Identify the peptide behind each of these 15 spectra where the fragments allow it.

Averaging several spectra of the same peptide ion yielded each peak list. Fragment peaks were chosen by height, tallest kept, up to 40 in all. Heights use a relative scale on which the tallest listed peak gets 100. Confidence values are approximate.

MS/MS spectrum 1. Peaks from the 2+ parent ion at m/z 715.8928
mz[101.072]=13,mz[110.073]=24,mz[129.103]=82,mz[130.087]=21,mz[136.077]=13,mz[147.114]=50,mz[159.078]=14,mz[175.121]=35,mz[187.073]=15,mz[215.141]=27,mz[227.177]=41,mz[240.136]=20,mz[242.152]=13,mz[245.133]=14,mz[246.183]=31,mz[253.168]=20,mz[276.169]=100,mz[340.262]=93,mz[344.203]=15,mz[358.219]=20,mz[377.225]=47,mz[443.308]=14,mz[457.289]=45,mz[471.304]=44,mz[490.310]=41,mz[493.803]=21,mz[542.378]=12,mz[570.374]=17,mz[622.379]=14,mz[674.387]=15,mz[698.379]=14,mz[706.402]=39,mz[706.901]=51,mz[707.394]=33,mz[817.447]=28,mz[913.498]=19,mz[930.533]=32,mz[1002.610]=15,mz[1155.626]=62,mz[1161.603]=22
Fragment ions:
* 175.12 = y1 +R
* 276.17 = y2 +T
* 674.39 = y6
* 1161.60 = y10
* 913.50 = b8
* 1155.63 = b10 +LE
* 253.17 = b2-NH3
Possible identities:
#1 LRELNMGVLETR (0.90)
Formula: C60H107N19O19S; Theoretical neutral mass: 1429.7711 Da

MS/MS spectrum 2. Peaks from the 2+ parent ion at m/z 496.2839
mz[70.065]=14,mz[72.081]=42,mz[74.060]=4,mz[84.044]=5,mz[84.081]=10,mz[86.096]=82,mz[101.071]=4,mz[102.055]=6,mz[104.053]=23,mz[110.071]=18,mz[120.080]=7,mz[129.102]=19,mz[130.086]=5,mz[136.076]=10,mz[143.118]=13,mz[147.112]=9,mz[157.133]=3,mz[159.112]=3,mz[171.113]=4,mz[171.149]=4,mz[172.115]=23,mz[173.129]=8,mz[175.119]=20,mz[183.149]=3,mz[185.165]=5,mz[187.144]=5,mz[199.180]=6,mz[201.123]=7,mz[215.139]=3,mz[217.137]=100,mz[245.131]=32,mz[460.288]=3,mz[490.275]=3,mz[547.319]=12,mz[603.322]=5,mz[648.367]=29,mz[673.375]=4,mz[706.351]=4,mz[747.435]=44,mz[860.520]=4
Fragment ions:
* 175.12 = y1 +R
* 460.29 = y4 +TLA
* 547.32 = y5 +S
* 648.37 = y6 +T
* 747.44 = y7 +V
* 860.52 = y8 +I
* 245.13 = b2 +MI
* 217.14 = a2
* 173.13 = int(VT-CO)
* 187.14 = int(TL-CO)
* 201.12 = int(VT)
* 215.14 = int(TL)
* 72.08 = V immonium
* 74.06 = T immonium
* 86.10 = L/I immonium
* 104.05 = M immonium
Possible identities:
#1 MIVTSTLAR (0.99)
Formula: C42H78N12O13S; Theoretical neutral mass: 990.5532 Da

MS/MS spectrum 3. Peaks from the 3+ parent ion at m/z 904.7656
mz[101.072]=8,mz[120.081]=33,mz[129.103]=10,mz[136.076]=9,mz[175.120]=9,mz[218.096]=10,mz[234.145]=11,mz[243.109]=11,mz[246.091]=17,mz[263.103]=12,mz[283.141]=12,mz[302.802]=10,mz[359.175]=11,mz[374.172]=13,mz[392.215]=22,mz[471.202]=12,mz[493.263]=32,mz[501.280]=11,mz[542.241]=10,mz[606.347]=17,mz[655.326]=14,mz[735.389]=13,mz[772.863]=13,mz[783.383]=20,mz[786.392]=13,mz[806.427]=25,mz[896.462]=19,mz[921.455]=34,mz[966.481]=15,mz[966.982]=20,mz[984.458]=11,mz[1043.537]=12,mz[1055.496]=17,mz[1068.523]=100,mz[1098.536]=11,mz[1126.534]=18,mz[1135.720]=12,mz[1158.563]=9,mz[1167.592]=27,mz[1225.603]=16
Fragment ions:
* 234.15 = y2 +SK
* 392.22 = y4 +SA
* 493.26 = y5 +T
* 606.35 = y6 +I
* 735.39 = y7 +E
* 806.43 = y8 +A
* 921.46 = y9 +D
* 1068.52 = y10 +F
* 1167.59 = y11 +V
* 471.20 = b5
* 542.24 = b6 +A
* 655.33 = b7 +L
* 783.38 = b8 +Q
* 896.46 = b9 +L
* 1043.54 = b10 +F
* 1158.56 = b11 +D
* 129.10 = y1-H2O
* 263.10 = int(FD)
* 283.14 = int(PGQ)
* 101.07 = Q immonium
* 120.08 = F immonium
Possible identities:
#1 MGPGQALQLFDGSN[+0.9840]QVFDAEITSASK (0.99)
Formula: C117H182N30O42S; Theoretical neutral mass: 2711.2749 Da

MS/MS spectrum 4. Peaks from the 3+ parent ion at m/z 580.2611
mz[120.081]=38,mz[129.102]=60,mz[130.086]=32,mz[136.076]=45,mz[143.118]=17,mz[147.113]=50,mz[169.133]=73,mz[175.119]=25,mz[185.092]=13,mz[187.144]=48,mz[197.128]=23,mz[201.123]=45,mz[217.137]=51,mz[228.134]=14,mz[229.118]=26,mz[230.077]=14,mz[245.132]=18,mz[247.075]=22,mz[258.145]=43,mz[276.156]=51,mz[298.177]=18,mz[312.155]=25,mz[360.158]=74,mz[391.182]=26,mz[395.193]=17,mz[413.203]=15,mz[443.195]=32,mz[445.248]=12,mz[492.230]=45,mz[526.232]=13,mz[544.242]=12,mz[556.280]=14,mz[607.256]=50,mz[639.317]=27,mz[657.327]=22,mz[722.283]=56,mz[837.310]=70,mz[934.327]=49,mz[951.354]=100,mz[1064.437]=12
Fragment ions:
* 147.11 = y1 +K
* 276.16 = y2 +E
* 391.18 = y3 +D
* 492.23 = y4 +T
* 607.26 = y5 +D
* 722.28 = y6 +D
* 837.31 = y7 +D
* 951.35 = y8 +N
* 1064.44 = y9 +L
* 245.13 = b2 +LM
* 360.16 = b3 +D
* 129.10 = y1-H2O
* 130.09 = y1-NH3
* 258.15 = y2-H2O
* 934.33 = y8-NH3
* 556.28 = b5-H2O
* 657.33 = b6-H2O
* 217.14 = a2
* 201.12 = int(DL-CO)
* 228.13 = int(LN)
* 229.12 = int(DL)
* 230.08 = int(ND)
* 247.08 = int(MD)
Possible identities:
#1 LMDLTTLNDDDTDEK (0.99)
Formula: C70H115N17O32S; Theoretical neutral mass: 1737.7615 Da

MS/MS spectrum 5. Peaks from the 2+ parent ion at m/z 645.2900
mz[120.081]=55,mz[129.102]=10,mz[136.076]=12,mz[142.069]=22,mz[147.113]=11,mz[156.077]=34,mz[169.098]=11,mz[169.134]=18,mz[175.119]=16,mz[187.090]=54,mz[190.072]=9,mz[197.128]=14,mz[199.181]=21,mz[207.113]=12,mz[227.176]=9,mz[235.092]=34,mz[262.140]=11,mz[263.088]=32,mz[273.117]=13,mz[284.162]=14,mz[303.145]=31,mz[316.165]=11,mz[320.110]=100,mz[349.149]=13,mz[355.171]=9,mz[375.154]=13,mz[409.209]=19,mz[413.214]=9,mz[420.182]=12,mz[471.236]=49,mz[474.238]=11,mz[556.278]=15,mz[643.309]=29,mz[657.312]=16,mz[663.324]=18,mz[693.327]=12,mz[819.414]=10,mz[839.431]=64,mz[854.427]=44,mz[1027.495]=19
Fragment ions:
* 147.11 = y1 +K
* 262.14 = y2 +D
* 409.21 = y3 +F
* 556.28 = y4 +F
* 643.31 = y5 +S
* 839.43 = y7 +PV
* 1027.50 = y9 +GM
* 263.09 = b2 +MM
* 320.11 = b3 +G
* 129.10 = y1-H2O
* 235.09 = a2
* 169.13 = int(PV-CO)
* 197.13 = int(PV)
* 284.16 = int(PVS)
* 693.33 = int(PVSFFD)
* 120.08 = F immonium
Possible identities:
#1 MMGMPVSFFDK (0.99)
Formula: C58H88N12O15S3; Theoretical neutral mass: 1288.5654 Da

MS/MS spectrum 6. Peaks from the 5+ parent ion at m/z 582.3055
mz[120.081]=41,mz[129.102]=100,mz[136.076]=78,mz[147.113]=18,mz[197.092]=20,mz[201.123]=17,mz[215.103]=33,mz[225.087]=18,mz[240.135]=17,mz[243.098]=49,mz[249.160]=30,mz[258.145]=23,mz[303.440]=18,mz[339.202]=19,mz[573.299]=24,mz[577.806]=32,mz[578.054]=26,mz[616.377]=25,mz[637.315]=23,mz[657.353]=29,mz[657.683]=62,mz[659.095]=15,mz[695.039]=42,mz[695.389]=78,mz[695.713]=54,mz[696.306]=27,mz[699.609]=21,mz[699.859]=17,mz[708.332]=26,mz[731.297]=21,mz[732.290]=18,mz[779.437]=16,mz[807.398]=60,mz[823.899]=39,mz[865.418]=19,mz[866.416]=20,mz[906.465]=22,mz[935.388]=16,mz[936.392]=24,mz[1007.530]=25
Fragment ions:
* 147.11 = y1 +K
* 823.90 = y15++
* 129.10 = y1-H2O
* 637.32 = y11-NH3++
* 249.16 = a2
* 136.08 = Y immonium
Possible identities:
#1 LYNGKETITLKPASTDYVYKTESASK (0.60)

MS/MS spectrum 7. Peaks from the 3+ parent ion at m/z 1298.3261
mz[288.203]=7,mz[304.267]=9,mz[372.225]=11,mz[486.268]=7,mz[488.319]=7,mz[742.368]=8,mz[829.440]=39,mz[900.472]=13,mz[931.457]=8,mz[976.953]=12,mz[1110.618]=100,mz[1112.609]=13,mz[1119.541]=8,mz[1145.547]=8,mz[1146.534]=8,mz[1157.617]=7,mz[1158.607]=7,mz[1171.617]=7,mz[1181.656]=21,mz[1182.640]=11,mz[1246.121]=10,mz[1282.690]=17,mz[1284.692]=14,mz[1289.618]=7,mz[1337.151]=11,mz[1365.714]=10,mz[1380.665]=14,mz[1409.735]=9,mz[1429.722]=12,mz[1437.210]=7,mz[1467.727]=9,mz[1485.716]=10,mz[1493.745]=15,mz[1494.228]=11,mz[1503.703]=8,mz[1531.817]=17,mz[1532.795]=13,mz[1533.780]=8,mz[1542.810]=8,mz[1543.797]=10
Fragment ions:
* 288.20 = y2 +IR
* 488.32 = y4 +TV
* 829.44 = y7 +PED
* 900.47 = y8 +A
* 1110.62 = y10 +PL
* 1181.66 = y11 +A
* 1282.69 = y12 +T
* 1429.72 = y13 +M[+15.9949]
* 1542.81 = y14 +L
* 931.46 = b10
* 1145.55 = b12 +DV
* 1503.70 = b16
* 1365.71 = y26-H2O++
* 1485.72 = b16-H2O
* 1146.53 = b12 isotope
* 1182.64 = y11 isotope
* 1543.80 = y14 isotope
Possible identities:
#1 LQGGFTGGNVDVDGSVSSQFLTALLM[+15.9949]TAPLAPEDTVIR (0.90)
Formula: C170H274N44O58S; Theoretical neutral mass: 3891.9564 Da

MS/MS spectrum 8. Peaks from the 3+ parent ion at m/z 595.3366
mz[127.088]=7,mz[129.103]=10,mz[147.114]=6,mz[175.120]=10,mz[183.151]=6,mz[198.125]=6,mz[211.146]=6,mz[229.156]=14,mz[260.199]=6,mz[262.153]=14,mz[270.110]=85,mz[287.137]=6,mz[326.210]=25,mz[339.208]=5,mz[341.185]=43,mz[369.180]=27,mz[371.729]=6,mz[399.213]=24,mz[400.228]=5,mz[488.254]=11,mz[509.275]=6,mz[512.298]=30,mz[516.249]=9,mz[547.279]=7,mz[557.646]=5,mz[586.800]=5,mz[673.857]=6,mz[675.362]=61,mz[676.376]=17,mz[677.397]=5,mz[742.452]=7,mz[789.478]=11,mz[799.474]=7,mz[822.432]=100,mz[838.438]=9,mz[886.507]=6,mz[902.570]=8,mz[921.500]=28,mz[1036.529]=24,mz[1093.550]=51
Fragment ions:
* 147.11 = y1 +K
* 260.20 = y2 +L
* 742.45 = y7
* 371.73 = y7++
* 799.47 = y8 +G
* 886.51 = y9 +S
* 557.65 = y16+++
* 211.15 = b2 +LP
* 339.21 = b3 +Q
* 129.10 = y1-H2O
* 183.15 = a2
Possible identities:
#1 LPQLGIEFSGPGAKELK (0.90)
Formula: C82H134N20O24; Theoretical neutral mass: 1782.9880 Da

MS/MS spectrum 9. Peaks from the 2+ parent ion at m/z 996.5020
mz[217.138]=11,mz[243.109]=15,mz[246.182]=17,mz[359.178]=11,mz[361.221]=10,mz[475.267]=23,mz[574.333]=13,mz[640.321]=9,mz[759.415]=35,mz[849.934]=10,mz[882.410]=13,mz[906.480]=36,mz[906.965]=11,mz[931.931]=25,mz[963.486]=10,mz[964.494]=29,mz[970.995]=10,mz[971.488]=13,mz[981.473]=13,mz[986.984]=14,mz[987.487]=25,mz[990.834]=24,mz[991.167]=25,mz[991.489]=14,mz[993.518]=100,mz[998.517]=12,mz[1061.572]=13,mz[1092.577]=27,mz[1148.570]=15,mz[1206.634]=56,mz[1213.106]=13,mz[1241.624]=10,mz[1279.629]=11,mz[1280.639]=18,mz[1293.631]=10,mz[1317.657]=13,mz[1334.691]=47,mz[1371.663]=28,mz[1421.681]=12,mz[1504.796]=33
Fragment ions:
* 361.22 = y3 +SVR
* 475.27 = y4 +N
* 574.33 = y5 +V
* 759.42 = y7 +GQ
* 906.48 = y8 +F
* 993.52 = y9 +S
* 1092.58 = y10 +V
* 1206.63 = y11 +N
* 1334.69 = y12 +Q
* 1504.80 = y14 +GL
* 1317.66 = y12-NH3
* 640.32 = b6-H2O
* 882.41 = b8-H2O
* 217.14 = a2
* 243.11 = int(QN)
Possible identities:
#1 MLN[+0.9840]QGLQNVSFGQVNSVR (0.95)
Formula: C84H138N26O28S; Theoretical neutral mass: 1990.9895 Da

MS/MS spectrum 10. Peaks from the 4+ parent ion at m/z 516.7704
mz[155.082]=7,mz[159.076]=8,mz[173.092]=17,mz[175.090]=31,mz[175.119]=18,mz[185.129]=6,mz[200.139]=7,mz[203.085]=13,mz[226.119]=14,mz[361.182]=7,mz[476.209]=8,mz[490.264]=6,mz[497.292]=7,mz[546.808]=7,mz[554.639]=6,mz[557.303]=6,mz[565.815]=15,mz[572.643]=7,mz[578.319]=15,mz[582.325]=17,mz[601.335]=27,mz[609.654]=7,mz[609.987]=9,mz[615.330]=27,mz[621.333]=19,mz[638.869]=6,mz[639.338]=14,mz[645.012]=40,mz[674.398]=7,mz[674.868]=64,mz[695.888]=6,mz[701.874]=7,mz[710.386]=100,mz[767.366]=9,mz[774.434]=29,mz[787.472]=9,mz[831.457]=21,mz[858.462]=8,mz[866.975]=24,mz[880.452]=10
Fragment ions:
* 175.12 = y1 +R
* 674.40 = y5
* 565.82 = y8++ +HYR
* 601.34 = y9++ +A
* 674.87 = y10++ +F
* 710.39 = y11++ +A
* 774.43 = y12++ +K
* 831.46 = y13++ +N
* 554.64 = y13+++
* 866.98 = y14++ +A
* 578.32 = y14+++
* 621.33 = y15+++ +E
* 645.01 = y16+++ +A
* 203.09 = b2 +MA
* 557.30 = y8-NH3++
* 701.87 = y11-NH3++
* 858.46 = y14-NH3++
* 175.09 = a2
* 200.14 = int(KA)
Possible identities:
#1 MAEANKAFAHYRWLSLR (0.99)
Formula: C94H142N28O23S; Theoretical neutral mass: 2063.0523 Da

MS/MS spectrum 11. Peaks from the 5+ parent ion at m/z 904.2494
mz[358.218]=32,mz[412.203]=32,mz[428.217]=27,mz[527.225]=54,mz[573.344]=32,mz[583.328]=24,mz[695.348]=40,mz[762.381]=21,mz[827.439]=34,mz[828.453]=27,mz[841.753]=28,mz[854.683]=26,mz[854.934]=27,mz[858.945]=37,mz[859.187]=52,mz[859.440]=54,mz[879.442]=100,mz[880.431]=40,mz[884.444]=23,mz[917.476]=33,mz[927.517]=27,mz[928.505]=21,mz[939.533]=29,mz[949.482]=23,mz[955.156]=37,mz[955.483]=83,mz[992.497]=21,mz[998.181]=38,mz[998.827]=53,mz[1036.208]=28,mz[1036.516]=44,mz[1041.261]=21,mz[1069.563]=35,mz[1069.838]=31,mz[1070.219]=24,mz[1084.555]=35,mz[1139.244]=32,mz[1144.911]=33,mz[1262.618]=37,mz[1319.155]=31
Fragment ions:
* 695.35 = y11++
* 841.75 = y21+++
* 879.44 = y22+++ +I
* 955.48 = y24+++ +N[+0.9840]L
* 1036.21 = y26+++ +LE
* 358.22 = b3 +MLI
* 884.44 = b7
* 1084.56 = b9 +LS
* 412.20 = int(PWQ)
* 527.23 = int(PWQD)
Possible identities:
#1 MLIPWQDLSPETLEN[+0.9840]LIESFVLREGTDYGEHERTLEQK (0.60)

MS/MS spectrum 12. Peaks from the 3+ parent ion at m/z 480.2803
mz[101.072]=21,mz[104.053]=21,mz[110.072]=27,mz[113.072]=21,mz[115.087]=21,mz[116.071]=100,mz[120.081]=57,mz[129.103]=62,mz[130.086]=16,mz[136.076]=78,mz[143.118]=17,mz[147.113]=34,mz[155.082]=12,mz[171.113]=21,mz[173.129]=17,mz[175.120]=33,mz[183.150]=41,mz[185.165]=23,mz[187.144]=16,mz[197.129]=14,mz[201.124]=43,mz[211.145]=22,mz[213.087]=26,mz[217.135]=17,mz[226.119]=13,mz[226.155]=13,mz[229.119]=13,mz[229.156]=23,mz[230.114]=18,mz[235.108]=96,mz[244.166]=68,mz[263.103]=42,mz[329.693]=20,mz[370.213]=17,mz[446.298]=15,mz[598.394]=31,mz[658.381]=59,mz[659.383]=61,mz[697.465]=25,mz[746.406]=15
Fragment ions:
* 147.11 = y1 +K
* 446.30 = y4 +VSL
* 658.38 = y6 +PD
* 329.69 = y6++
* 370.21 = b3 +LQQ
* 129.10 = y1-H2O
* 130.09 = y1-NH3
* 101.07 = Q immonium
Possible identities:
#1 LQQLGQIPDVSLK (0.90)
Formula: C64H111N17O20; Theoretical neutral mass: 1437.8191 Da

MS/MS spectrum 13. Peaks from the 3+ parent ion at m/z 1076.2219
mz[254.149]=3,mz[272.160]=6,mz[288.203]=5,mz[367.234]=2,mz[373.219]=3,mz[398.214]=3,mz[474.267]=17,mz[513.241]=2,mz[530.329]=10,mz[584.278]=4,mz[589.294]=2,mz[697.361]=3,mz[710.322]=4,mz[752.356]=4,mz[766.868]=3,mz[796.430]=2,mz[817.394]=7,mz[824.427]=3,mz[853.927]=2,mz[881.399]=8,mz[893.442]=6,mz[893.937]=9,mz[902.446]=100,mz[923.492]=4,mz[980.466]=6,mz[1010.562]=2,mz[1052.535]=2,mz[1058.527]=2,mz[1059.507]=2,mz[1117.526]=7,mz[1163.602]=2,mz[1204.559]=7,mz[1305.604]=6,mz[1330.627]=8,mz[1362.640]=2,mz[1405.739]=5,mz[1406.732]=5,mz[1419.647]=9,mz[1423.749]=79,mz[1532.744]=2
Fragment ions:
* 398.21 = y3 +HNK
* 513.24 = y4 +D
* 584.28 = y5 +A
* 697.36 = y6 +I
* 796.43 = y7 +V
* 1010.56 = y9 +TL
* 1406.73 = y13-H2O
* 893.44 = b17-NH3++
* 893.94 = b17-NH3++ isotope
Possible identities:
#1 M[+15.9949]AKEGETLVLLDGTEAKLDADTLVIADHNK (0.60)

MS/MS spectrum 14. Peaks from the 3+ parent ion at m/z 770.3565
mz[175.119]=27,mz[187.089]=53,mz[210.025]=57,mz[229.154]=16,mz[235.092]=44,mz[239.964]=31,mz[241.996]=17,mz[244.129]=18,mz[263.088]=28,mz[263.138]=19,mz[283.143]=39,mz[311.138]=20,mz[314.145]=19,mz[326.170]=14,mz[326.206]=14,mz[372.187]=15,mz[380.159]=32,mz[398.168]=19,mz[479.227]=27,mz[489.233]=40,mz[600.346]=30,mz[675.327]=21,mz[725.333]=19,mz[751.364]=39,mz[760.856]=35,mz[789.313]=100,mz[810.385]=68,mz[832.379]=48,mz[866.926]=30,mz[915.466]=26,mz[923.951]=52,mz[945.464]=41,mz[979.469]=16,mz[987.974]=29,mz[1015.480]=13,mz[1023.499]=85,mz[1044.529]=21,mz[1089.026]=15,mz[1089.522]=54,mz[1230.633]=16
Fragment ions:
* 175.12 = y1 +R
* 725.33 = y11++
* 760.86 = y12++ +A
* 810.39 = y13++ +V
* 866.93 = y14++ +I
* 263.09 = b2 +MM
* 979.47 = y16-H2O++
* 1015.48 = y17-NH3++
* 235.09 = a2
Possible identities:
#1 MMAQN[+0.9840]IVAWRDENGQFQNR (0.85)
Formula: C97H149N31O31S2; Theoretical neutral mass: 2308.0477 Da

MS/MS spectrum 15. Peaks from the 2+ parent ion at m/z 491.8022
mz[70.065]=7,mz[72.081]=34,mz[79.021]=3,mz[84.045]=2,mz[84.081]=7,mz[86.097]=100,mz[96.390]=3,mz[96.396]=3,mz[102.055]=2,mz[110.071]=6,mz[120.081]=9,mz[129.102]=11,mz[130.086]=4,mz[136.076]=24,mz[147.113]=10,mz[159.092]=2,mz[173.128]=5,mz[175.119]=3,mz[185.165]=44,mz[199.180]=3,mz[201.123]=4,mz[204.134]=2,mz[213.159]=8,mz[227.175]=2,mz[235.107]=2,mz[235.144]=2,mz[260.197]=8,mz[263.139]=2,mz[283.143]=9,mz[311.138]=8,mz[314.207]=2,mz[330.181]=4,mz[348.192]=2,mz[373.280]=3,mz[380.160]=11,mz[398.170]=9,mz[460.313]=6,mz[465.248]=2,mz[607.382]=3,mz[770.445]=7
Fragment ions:
* 147.11 = y1 +K
* 260.20 = y2 +L
* 373.28 = y3 +L
* 460.31 = y4 +S
* 607.38 = y5 +F
* 770.45 = y6 +Y
* 213.16 = b2 +LV
* 129.10 = y1-H2O
* 130.09 = y1-NH3
* 185.17 = a2
* 173.13 = int(SL-CO)
* 199.18 = int(LL-CO)
* 201.12 = int(SL)
* 227.18 = int(LL)
* 235.11 = int(FS)
* 235.14 = int(VY-CO)
* 263.14 = int(VY)
* 283.14 = int(YF-CO)
* 311.14 = int(YF)
* 314.21 = int(SLL)
* 330.18 = int(FSL-H2O)
* 348.19 = int(FSL)
* 380.16 = int(YFS-H2O)
* 398.17 = int(YFS)
* 72.08 = V immonium
* 84.08 = K-NH3 immonium
* 86.10 = L/I immonium
* 120.08 = F immonium
* 136.08 = Y immonium
Possible identities:
#1 LVYFSLLK (0.99)
Formula: C50H79N9O11; Theoretical neutral mass: 981.5899 Da

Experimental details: Organism(s): Escherichia coli. Precursor fragmentation: HCD.